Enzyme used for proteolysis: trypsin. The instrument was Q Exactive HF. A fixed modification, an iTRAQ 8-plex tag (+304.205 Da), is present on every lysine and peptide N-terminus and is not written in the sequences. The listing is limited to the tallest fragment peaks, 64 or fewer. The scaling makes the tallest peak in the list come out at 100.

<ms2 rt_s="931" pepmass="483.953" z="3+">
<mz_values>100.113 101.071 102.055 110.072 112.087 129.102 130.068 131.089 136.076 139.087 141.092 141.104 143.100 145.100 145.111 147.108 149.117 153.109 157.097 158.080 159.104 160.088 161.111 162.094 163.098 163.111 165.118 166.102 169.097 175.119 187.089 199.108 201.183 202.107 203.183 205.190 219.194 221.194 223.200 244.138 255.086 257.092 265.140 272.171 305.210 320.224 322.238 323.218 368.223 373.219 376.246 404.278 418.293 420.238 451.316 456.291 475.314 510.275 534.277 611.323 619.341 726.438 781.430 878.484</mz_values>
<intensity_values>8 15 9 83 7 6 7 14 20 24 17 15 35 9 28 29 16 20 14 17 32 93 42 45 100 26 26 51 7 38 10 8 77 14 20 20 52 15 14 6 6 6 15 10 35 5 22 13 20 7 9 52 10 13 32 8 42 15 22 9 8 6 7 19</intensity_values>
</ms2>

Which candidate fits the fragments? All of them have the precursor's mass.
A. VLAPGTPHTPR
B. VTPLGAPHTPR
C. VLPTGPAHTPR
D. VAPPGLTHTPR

Answer: D

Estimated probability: 99%
Matched peaks: 110.07 = immonium H, 404.28 = b1, 475.31 = b2, 175.12 = y1, 305.21 = cleaved tag, 878.48 = y8, 510.28 = y4, 272.17 = y2, 611.32 = y5, 373.22 = y3, 112.09 = immonium R-NH3, 781.43 = y7, 726.44 = b5